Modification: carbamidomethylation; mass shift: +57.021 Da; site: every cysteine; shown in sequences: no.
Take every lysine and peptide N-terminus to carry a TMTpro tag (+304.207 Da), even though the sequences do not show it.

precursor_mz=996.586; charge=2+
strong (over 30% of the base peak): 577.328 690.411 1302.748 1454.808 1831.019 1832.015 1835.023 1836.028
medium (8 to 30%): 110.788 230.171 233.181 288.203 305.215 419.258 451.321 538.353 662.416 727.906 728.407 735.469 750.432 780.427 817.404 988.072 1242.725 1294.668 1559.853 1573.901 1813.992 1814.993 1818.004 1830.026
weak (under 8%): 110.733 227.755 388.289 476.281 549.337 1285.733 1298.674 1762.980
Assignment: NGTLPWLRPDSK
Probability correct: 99%
Close rivals: nothing close
Formula: C78[13C]14H148N20[15N]4O24
Intensity explained: 42%
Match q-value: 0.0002
Protein's organism: Homo sapiens
Stretches of unproven order: P5-R8, P9-D10
Interpreted peaks:
1454.808 b10
690.411 b4
1302.748 y8
577.328 b3
538.353 y2
750.432 y4
451.321 y1
728.407 b10++ M+1
727.906 b10++
988.072 precursor-NH3++
305.215 whole tag
419.258 b1
1242.725 b8
1573.901 y11
662.416 a4
549.337 a3
1285.733 y8-NH3
476.281 b2

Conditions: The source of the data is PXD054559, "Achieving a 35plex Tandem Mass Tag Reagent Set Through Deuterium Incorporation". Species of origin: Homo sapiens. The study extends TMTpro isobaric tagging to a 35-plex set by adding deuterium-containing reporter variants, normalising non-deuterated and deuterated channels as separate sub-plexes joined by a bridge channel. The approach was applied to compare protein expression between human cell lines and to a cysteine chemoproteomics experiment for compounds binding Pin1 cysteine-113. Sample details: material: cells. Peptides were generated by digestion with trypsin. Precursors were fragmented using HCD.